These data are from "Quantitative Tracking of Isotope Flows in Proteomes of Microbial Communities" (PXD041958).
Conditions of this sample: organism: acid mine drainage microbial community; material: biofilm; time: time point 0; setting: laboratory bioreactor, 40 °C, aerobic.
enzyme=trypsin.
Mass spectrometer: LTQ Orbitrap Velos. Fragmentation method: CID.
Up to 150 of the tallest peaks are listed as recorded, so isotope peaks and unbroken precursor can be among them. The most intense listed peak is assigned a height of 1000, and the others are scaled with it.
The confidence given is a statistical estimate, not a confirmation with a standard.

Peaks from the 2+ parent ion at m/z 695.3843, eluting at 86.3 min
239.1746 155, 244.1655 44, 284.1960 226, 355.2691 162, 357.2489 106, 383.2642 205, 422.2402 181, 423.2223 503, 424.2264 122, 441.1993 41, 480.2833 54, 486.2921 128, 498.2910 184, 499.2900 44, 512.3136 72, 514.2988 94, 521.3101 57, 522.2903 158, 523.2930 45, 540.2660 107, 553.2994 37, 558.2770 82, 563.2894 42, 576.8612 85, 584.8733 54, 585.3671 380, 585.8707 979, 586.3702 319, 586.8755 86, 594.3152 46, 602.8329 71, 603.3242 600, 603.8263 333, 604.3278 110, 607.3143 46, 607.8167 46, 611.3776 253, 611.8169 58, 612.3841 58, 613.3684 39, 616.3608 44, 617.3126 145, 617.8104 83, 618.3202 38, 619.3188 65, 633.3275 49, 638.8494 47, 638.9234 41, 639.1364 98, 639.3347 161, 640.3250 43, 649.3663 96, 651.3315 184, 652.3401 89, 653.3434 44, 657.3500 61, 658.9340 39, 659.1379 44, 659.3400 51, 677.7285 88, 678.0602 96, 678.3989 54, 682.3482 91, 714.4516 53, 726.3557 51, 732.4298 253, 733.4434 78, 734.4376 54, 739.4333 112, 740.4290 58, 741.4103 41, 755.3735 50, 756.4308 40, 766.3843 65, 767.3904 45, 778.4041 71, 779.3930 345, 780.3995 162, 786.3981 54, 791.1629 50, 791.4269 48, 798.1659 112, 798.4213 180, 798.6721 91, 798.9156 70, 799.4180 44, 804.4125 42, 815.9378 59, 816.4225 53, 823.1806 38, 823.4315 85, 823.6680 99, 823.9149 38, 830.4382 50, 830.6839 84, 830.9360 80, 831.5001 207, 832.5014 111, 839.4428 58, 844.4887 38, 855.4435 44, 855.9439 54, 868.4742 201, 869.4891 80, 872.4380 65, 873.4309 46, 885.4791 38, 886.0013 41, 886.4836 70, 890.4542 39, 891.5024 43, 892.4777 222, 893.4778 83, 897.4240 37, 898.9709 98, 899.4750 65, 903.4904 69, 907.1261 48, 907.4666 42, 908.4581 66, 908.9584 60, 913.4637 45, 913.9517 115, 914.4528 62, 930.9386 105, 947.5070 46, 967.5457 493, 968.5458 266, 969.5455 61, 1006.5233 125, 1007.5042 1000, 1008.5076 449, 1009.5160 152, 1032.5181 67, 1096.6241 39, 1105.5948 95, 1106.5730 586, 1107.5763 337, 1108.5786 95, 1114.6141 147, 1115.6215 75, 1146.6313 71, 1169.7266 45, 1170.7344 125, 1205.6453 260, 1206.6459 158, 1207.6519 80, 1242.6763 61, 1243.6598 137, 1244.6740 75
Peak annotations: 423.2223: y3 +FQ(deam)K, 522.2903: y4 +V, 651.3315: y5 +Q(deam), 779.3930: y6 +Q, 892.4777: y7 +I, 1007.5042: y8 +D, 1106.5730: y9 +V, 1205.6453: y10 +V, 603.3242: y10^2+, 638.8494: y11^2+ +A, 284.1960: b3 +IAV, 383.2642: b4 +V, 498.2910: b5 +D, 611.3776: b6 +I, 739.4333: b7 +Q, 868.4742: b8 +Q(deam), 967.5457: b9 +V, 1114.6141: b10 +F, 1243.6598: b11 +Q(deam), 594.3152: y10-H2O^2+, 480.2833: b5-H2O, 355.2691: a4, 424.2264: y3 isotope, 499.2900: b5 isotope, 523.2930: y4 isotope, 603.8263: y10^2+ isotope, 604.3278: y10^2+ 2nd isotope, 612.3841: b6 isotope, 652.3401: y5 isotope, 653.3434: y5 2nd isotope, 780.3995: y6 isotope, 893.4778: y7 isotope, 968.5458: b9 isotope, 969.5455: b9 2nd isotope, 1008.5076: y8 isotope, 1009.5160: y8 2nd isotope, 1107.5763: y9 isotope, 1108.5786: y9 2nd isotope, 1115.6215: b10 isotope, 1206.6459: y10 isotope, 1207.6519: y10 2nd isotope, 1244.6740: b11 isotope
Interpretation: IAVVDIQQ(deam)VFQ(deam)K [secure, 98%]
PTMs: deamidation on Q8 and deamidation on Q11
Formula: C64H104N14O20
Theoretical neutral mass: 1388.7551 Da
Precursor error: -0.8 ppm
Intensity explained: 49%
Precursor neutral mass: 1388.754 Da
Order taken from the database: none